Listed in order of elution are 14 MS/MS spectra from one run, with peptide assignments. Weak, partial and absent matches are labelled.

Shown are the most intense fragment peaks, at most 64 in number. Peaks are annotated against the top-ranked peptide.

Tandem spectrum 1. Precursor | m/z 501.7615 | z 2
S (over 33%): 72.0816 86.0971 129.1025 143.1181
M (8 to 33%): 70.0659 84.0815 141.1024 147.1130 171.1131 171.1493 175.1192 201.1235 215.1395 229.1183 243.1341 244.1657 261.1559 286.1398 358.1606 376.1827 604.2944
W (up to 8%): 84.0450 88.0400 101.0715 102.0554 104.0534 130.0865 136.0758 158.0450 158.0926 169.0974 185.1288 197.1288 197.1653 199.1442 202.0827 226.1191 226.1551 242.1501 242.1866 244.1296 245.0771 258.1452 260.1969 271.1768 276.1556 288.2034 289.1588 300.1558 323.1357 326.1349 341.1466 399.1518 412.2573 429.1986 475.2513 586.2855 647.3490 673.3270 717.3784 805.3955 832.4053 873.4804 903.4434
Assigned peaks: 147.1130 -> y1+ +K | 261.1559 -> y2+ +N | 376.1827 -> y3+ +D | 475.2513 -> y4+ +V | 604.2944 -> y5+ +E | 717.3784 -> y6+ +I | 832.4053 -> y7+ +D | 903.4434 -> y8+ +A | 171.1131 -> b2+ +VA | 286.1398 -> b3+ +D | 129.1025 -> y1-H2O+ | 130.0865 -> y1-NH3+ | 244.1296 -> y2-NH3+ | 586.2855 -> y5-H2O+ | 143.1181 -> a2+ | 258.1452 -> a3+ | 201.1235 -> internal DI-CO | 215.1395 -> internal IE-CO | 229.1183 -> internal DI | 243.1341 -> internal IE | 300.1558 -> internal ADI | 358.1606 -> internal DIE | 429.1986 -> internal ADIE | 72.0816 -> immonium V | 84.0450 -> immonium E-H2O | 84.0815 -> immonium K-NH3 | 86.0971 -> immonium L/I | 88.0400 -> immonium D | 102.0554 -> immonium E
Candidate sequences:
1. VADIEVDNK (confident)
Elemental formula: C42H71N11O17
Backbone bonds with an ion: 8 of 8
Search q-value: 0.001
Measured neutral mass: 1001.508 Da
Specificity: one end was not made by the enzyme

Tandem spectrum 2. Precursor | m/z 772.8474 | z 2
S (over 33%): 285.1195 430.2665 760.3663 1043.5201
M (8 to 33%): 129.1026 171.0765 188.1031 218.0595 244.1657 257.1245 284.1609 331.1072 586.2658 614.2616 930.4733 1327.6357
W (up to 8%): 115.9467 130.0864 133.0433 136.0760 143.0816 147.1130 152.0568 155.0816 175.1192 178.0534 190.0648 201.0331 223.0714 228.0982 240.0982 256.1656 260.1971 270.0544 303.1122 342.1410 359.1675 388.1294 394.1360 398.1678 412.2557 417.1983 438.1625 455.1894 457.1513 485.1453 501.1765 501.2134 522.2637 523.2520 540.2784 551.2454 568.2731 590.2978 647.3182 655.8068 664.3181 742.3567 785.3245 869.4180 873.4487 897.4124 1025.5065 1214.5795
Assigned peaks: 147.1130 -> y1+ +K | 260.1971 -> y2+ +L | 430.2665 -> y4+ +P(ox)G | 590.2978 -> y5+ +C(cam) | 647.3182 -> y6+ +G | 760.3663 -> y7+ +P(ox) | 873.4487 -> y8+ +L | 930.4733 -> y9+ +G | 1043.5201 -> y10+ +P(ox) | 522.2637 -> y10++ | 1214.5795 -> y12+ +GN | 1327.6357 -> y13+ +P(ox) | 664.3181 -> y13++ | 218.0595 -> b2+ +GC(cam) | 331.1072 -> b3+ +P(ox) | 388.1294 -> b4+ +G | 785.3245 -> b8+ | 129.1026 -> y1-H2O+ | 130.0864 -> y1-NH3+ | 412.2557 -> y4-H2O+ | 655.8068 -> y13-NH3++ | 485.1453 -> b5-NH3+ | 190.0648 -> a2+ | 303.1122 -> a3+ | 143.0816 -> internal P(ox)G-CO | 171.0765 -> internal P(ox)G | 228.0982 -> internal NP(ox) | 284.1609 -> internal P(ox)GL | 285.1195 -> internal P(ox)GN | 342.1410 -> internal GNP(ox)G | 398.1678 -> internal P(ox)GNP(ox) | 455.1894 -> internal P(ox)GNP(ox)G | 501.1765 -> internal P(ox)GC(cam)P(ox)G | 568.2731 -> internal P(ox)GNP(ox)GL | 614.2616 -> internal P(ox)GLP(ox)GC(cam) | 133.0433 -> immonium C(cam)
Candidate sequences:
1. GC(cam)P(ox)GNP(ox)GLP(ox)GC(cam)P(ox)GLK (leaning)
Measured neutral mass: 1543.680 Da

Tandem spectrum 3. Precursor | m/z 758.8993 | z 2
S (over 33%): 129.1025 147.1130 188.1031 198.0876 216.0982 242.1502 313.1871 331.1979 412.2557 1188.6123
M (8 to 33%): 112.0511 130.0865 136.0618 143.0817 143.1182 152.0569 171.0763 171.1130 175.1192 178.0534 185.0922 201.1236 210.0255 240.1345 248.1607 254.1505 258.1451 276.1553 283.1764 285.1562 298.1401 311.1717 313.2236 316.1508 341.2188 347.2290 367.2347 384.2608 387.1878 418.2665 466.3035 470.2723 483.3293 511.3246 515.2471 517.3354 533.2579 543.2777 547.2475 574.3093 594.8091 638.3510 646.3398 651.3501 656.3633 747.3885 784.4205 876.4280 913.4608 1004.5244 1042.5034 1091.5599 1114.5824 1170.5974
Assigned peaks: 147.1130 -> y1+ +K | 276.1553 -> y2+ +E | 533.2579 -> y4+ +QQ(deam) | 646.3398 -> y5+ +I | 747.3885 -> y6+ +T | 876.4280 -> y7+ +E | 1004.5244 -> y8+ +K | 1091.5599 -> y9+ +S | 1188.6123 -> y10+ +P | 594.8091 -> y10++ | 651.3501 -> y11++ +L | 216.0982 -> b2+ +NT | 129.1025 -> y1-H2O+ | 130.0865 -> y1-NH3+ | 258.1451 -> y2-H2O+ | 387.1878 -> y3-H2O+ | 515.2471 -> y4-H2O+ | 1170.5974 -> y10-H2O+ | 198.0876 -> b2-H2O+ | 311.1717 -> b3-H2O+ | 188.1031 -> a2+ | 185.0922 -> internal PS | 242.1502 -> internal IQ | 313.1871 -> internal PSK | 543.2777 -> internal PSKET | 656.3633 -> internal PSKETI
Candidate sequences:
1. NTLPSKETIQQ(deam)EK (tentative)
2. NTLPSKETIQ(deam)QEK (tentative)
Positional isomers that this scan does not fully resolve.
Measured neutral mass: 1515.784 Da

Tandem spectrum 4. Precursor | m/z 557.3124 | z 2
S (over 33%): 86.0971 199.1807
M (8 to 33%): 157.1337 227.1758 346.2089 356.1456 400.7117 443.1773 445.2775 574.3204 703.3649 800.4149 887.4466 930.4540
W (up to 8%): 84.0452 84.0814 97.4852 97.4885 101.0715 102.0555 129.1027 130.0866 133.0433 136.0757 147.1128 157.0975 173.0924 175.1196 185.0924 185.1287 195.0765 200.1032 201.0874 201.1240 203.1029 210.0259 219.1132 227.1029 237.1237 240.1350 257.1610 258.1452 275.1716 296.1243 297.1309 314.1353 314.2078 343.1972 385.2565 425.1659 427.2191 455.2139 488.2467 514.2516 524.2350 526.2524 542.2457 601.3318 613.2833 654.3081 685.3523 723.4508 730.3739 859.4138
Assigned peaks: no ion series assigned
Candidate sequences: not identified
Measured neutral mass: 1112.610 Da

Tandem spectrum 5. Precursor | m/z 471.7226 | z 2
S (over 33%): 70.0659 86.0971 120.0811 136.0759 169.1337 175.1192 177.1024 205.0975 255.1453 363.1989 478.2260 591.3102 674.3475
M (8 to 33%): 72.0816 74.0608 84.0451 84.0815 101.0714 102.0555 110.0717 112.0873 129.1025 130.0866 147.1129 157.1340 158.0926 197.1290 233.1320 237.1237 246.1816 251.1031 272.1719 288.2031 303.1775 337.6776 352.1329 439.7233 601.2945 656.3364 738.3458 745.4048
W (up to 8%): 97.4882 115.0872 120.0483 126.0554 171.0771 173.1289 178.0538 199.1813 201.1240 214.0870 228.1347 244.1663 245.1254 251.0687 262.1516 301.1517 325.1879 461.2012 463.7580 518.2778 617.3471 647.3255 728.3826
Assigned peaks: 175.1192 -> y1+ +R | 262.1516 -> y2+ +S | 363.1989 -> y3+ +T | 478.2260 -> y4+ +D | 591.3102 -> y5+ +I | 738.3458 -> y6+ +M(ox) | 205.0975 -> b2+ +GF | 352.1329 -> b3+ +M(ox) | 158.0926 -> y1-NH3+ | 245.1254 -> y2-NH3+ | 461.2012 -> y4-NH3+ | 674.3475 -> y6-CH4SO+ | 177.1024 -> a2+ | 439.7233 -> precursor-CH4SO++ | 74.0608 -> immonium T | 86.0971 -> immonium L/I | 112.0873 -> immonium R-NH3 | 120.0811 -> immonium F
Candidate sequences:
1. GFM(ox)IDTSR (confident)
Elemental formula: C39H63N11O14S
Backbone bonds with an ion: 6 of 7
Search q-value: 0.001
Measured neutral mass: 941.431 Da

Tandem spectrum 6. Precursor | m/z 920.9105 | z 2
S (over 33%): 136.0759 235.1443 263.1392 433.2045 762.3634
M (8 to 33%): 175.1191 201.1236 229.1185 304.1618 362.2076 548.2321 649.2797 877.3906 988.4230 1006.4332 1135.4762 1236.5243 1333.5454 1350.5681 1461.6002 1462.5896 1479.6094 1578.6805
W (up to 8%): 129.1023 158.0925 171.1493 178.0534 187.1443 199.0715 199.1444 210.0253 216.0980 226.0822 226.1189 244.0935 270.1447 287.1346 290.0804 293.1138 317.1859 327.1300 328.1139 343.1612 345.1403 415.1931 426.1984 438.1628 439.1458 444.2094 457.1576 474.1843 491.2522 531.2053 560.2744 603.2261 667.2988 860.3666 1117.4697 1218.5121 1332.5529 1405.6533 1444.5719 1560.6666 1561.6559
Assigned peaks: no ion series assigned
Candidate sequences: unassigned
Measured neutral mass: 1839.806 Da

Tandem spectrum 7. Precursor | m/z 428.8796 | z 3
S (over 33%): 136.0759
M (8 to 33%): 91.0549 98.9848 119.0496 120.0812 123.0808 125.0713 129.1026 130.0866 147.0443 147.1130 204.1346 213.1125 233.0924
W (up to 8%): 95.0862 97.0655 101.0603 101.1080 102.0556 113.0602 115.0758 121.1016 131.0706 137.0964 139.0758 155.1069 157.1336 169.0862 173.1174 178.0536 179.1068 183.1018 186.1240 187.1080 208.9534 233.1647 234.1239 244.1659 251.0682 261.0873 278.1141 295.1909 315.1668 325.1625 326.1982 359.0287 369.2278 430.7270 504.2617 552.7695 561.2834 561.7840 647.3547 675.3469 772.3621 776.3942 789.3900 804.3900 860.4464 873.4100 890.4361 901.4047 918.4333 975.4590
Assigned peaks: no ion series assigned
Candidate sequences: none found
Measured neutral mass: 1283.617 Da

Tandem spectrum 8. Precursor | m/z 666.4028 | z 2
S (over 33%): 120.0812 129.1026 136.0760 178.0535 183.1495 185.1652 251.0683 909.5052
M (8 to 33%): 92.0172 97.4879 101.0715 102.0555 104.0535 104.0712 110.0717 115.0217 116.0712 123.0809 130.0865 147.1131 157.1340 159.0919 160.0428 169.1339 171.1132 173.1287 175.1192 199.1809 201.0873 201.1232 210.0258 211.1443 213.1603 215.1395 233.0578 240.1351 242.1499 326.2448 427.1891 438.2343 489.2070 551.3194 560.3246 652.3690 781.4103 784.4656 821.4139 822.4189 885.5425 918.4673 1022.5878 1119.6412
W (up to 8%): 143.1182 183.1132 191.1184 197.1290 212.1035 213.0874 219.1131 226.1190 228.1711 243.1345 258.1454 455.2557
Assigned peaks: no ion series assigned
Candidate sequences: no peptide assigned
Measured neutral mass: 1330.791 Da

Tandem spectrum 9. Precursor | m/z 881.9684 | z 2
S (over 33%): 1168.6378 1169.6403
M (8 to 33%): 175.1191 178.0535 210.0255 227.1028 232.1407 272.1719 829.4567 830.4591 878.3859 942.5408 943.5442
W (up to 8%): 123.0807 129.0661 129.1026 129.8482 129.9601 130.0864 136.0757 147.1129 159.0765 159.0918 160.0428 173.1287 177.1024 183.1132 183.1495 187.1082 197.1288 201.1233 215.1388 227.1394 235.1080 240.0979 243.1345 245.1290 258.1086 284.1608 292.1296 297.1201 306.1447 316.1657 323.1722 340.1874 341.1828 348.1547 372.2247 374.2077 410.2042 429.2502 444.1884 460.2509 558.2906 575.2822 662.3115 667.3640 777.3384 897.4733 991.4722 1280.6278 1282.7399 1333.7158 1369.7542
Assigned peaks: 175.1191 -> y1+ +R | 272.1719 -> y2+ +P | 829.4567 -> y7+ | 942.5408 -> y8+ +L | 1168.6378 -> y10+ +PE | 159.0765 -> b2+ +TG | 306.1447 -> b3+ +F | 575.2822 -> b6-H2O+ | 292.1296 -> internal GFS | 316.1657 -> internal PFA | 340.1874 -> internal LPE | 429.2502 -> internal LPFA | 558.2906 -> internal PFALE | 830.4591 -> y7+ iso1 | 943.5442 -> y8+ iso1 | 1169.6403 -> y10+ iso1
Candidate sequences:
1. TGFSSLPELPFALEPR with an M+2 precursor (fairly confident)
Elemental formula: C82H125N19O24
Backbone bonds with an ion: 7 of 15
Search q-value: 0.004
Measured neutral mass: 1761.922 Da (M+2 peak)

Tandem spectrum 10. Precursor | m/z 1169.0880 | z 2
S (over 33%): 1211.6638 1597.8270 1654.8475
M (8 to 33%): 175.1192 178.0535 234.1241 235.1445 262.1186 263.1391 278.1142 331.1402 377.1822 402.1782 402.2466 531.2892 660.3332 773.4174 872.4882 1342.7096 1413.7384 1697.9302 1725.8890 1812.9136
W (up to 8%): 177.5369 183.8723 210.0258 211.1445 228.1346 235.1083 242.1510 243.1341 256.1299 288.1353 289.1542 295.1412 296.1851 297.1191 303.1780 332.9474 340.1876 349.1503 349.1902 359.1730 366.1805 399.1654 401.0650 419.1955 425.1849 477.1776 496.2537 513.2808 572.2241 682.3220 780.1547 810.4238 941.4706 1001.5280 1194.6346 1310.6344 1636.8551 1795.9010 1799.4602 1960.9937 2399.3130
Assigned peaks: 175.1192 -> y1+ +R | 303.1780 -> y2+ +Q | 402.2466 -> y3+ +V | 531.2892 -> y4+ +E | 660.3332 -> y5+ +E | 773.4174 -> y6+ +L | 872.4882 -> y7+ +V | 1001.5280 -> y8+ +E | 1211.6638 -> y10+ +PL | 1342.7096 -> y11+ +M | 1413.7384 -> y12+ +A | 1597.8270 -> y14+ +PS | 1654.8475 -> y15+ +G | 1725.8890 -> y16+ +A | 1812.9136 -> y17+ +S | 263.1391 -> b2+ +VY | 377.1822 -> b3+ +N | 682.3220 -> b6+ +FSA | 513.2808 -> y4-H2O+ | 1194.6346 -> y10-NH3+ | 1795.9010 -> y17-NH3+ | 359.1730 -> b3-H2O+ | 235.1445 -> a2+ | 349.1902 -> a3+ | 211.1445 -> internal PL | 228.1346 -> internal VQ | 234.1241 -> internal NF-CO | 235.1083 -> internal FS | 243.1341 -> internal LE | 256.1299 -> internal PSA | 262.1186 -> internal NF | 278.1142 -> internal YN | 331.1402 -> internal NFS-H2O | 340.1876 -> internal PLE | 349.1503 -> internal NFS | 425.1849 -> internal YNF
Candidate sequences:
1. VYNFSAGPSAMPLEVLEEVQR with an M+1 precursor (confident)
Elemental formula: C104H162N26O33S
Backbone bonds with an ion: 17 of 20
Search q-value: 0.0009
Measured neutral mass: 2336.161 Da (M+1 peak)

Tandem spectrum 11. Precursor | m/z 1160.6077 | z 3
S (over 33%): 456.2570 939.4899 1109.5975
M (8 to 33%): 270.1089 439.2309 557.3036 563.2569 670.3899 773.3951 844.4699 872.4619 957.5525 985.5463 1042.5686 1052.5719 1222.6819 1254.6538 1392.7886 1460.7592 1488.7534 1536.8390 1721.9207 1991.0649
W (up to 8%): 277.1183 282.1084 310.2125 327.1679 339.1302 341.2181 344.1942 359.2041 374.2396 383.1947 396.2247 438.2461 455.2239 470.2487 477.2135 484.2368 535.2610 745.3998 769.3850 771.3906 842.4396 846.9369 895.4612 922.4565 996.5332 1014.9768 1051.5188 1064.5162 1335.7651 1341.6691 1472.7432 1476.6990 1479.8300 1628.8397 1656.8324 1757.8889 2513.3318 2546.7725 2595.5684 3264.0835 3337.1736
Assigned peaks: 359.2041 -> y3+ +PSR | 456.2570 -> y4+ +P | 557.3036 -> y5+ +T | 670.3899 -> y6+ +L | 842.4396 -> y8+ +GD | 939.4899 -> y9+ +P | 470.2487 -> y9++ | 1052.5719 -> y10+ +L | 1109.5975 -> y11+ +G | 1222.6819 -> y12+ +L | 1335.7651 -> y13+ +L | 1392.7886 -> y14+ +G | 1479.8300 -> y15+ +S | 1536.8390 -> y16+ +G | 996.5332 -> y21++ | 563.2569 -> b4+ | 773.3951 -> b6+ +PL | 872.4619 -> b7+ +V | 985.5463 -> b8+ +L | 1042.5686 -> b9+ +G | 1254.6538 -> b11+ +PD | 1341.6691 -> b12+ +S | 1488.7534 -> b13+ +F | 1656.8324 -> b15+ +PA | 1757.8889 -> b16+ +T | 438.2461 -> y4-H2O+ | 439.2309 -> y4-NH3+ | 922.4565 -> y9-NH3+ | 535.2610 -> a4+ | 745.3998 -> a6+ | 844.4699 -> a7+ | 957.5525 -> a8+ | 1460.7592 -> a13+ | 1628.8397 -> a15+ | 270.1089 -> internal GPD | 310.2125 -> internal PLV | 327.1679 -> internal PATG | 341.2181 -> internal GLLG | 383.1947 -> internal LGPD
Candidate sequences:
1. YNRD(me)PLVLGPDSFPATGEGSGLLGLPGDLTPPSR (leaning)
2. YNR(me)DPLVLGPDSFPATGEGSGLLGLPGDLTPPSR (doubtful)
Positional isomers that this scan does not fully resolve.
Measured neutral mass: 3478.801 Da

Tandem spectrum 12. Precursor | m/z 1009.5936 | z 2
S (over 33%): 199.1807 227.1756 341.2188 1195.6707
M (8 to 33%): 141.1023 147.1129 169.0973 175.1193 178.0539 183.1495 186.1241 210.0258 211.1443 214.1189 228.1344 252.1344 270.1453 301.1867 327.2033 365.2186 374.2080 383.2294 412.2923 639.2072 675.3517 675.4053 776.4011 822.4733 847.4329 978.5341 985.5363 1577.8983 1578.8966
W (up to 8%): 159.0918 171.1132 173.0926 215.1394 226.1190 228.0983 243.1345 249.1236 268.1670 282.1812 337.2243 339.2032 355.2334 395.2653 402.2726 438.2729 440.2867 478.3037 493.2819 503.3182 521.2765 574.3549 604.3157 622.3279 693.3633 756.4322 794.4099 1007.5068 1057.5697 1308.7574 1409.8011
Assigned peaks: 147.1129 -> y1+ +K | 402.2726 -> y4+ +ALA | 503.3182 -> y5+ +T | 574.3549 -> y6+ +A | 675.4053 -> y7+ +T | 822.4733 -> y8+ +F | 985.5363 -> y9+ +Y | 1195.6707 -> y11+ +PL | 1308.7574 -> y12+ +L | 1409.8011 -> y13+ +T | 1577.8983 -> y15+ +PA | 227.1756 -> b2+ +IL | 341.2188 -> b3+ +N | 440.2867 -> b4+ +V | 199.1807 -> a2+ | 412.2923 -> a4+ | 141.1023 -> internal PA-CO | 169.0973 -> internal PA | 173.0926 -> internal AT | 183.1495 -> internal LP-CO | 186.1241 -> internal NV-CO | 211.1443 -> internal LP | 214.1189 -> internal NV | 215.1394 -> internal TL | 228.1344 -> internal LN | 249.1236 -> internal FT | 252.1344 -> internal PAT-H2O | 268.1670 -> internal VPA | 270.1453 -> internal PAT | 327.2033 -> internal LNV | 374.2080 -> internal PLY | 383.2294 -> internal PATL | 521.2765 -> internal PLYF | 622.3279 -> internal PLYFT | 693.3633 -> internal PLYFTA | 1578.8966 -> y15+ iso1
Candidate sequences:
1. ILNVPATLPLYFTATALAK with an M+1 precursor (confident)
Elemental formula: C97H157N21O25
Backbone bonds with an ion: 13 of 18
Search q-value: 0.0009
Measured neutral mass: 2017.173 Da (M+1 peak)

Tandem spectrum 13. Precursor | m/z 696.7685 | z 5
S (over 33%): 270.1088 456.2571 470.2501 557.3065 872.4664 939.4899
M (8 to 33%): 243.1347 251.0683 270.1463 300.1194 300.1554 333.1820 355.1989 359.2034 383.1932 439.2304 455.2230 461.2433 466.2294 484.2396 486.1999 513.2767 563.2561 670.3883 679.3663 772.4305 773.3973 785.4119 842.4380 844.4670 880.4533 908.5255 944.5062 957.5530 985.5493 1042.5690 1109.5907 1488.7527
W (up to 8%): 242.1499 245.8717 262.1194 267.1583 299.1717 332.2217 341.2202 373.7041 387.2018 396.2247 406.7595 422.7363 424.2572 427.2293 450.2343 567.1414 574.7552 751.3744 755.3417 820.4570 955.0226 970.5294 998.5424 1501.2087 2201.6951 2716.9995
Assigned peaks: 359.2034 -> y3+ +PSR | 456.2571 -> y4+ +P | 557.3065 -> y5+ +T | 670.3883 -> y6+ +L | 785.4119 -> y7+ +D | 842.4380 -> y8+ +G | 939.4899 -> y9+ +P | 470.2501 -> y9++ | 1109.5907 -> y11+ +GL | 563.2561 -> b4+ | 773.3973 -> b6+ +PL | 387.2018 -> b6++ | 872.4664 -> b7+ +V | 985.5493 -> b8+ +L | 1042.5690 -> b9+ +G | 1488.7527 -> b13+ | 439.2304 -> y4-NH3+ | 461.2433 -> y9-H2O++ | 513.2767 -> b9-NH3++ | 844.4670 -> a7+ | 957.5530 -> a8+ | 270.1088 -> internal GPD | 270.1463 -> internal PAT | 300.1194 -> internal PDS | 341.2202 -> internal GLLG | 383.1932 -> internal LGPD | 484.2396 -> internal PGDLT
Candidate sequences:
1. YNRD(me)PLVLGPDSFPATGEGSGLLGLPGDLTPPSR (doubtful)
2. YNR(me)DPLVLGPDSFPATGEGSGLLGLPGDLTPPSR (doubtful)
Positional isomers that this scan does not fully resolve.
Measured neutral mass: 3478.806 Da

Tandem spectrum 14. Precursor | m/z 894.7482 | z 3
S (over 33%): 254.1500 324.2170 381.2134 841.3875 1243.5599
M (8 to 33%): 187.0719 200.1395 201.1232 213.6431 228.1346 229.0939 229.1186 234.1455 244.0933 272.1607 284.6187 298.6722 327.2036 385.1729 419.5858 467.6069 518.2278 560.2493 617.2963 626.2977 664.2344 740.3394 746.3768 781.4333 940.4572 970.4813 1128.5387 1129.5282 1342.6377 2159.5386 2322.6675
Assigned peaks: 234.1455 -> y2+ +SK | 381.2134 -> y3+ +F | 626.2977 -> y5+ +NM | 740.3394 -> y6+ +N | 841.3875 -> y7+ +T | 940.4572 -> y8+ +V | 1128.5387 -> y10+ +ST | 1243.5599 -> y11+ +D | 1342.6377 -> y12+ +V | 272.1607 -> b3+ +ATV | 518.2278 -> b5+ +MD | 617.2963 -> b6+ +V | 254.1500 -> b3-H2O+ | 201.1232 -> internal TV | 228.1346 -> internal AGV | 229.0939 -> internal NN | 327.2036 -> internal AGVV
Candidate sequences:
1. ATVMDVYNSMAGVVDSTVTNNMFSK with an M+1 precursor (fairly confident)
2. ATVMDVYN(deam)SMAGVVDSTVTNNMFSK (doubtful)
The extra dalton could be deamidation or an isotope peak.
Elemental formula: C113H181N29O40S3
Backbone bonds with an ion: 12 of 24
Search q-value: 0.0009
Measured neutral mass: 2681.223 Da (M+1 peak)

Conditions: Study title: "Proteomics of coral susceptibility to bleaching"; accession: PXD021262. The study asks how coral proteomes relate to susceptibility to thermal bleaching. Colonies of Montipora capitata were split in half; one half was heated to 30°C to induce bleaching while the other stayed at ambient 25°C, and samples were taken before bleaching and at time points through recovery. Recorded for this sample: organism: Montipora capitata; material: coral tissue and skeletal matrix. Digestion enzyme: trypsin. These are HCD spectra acquired on Q Exactive.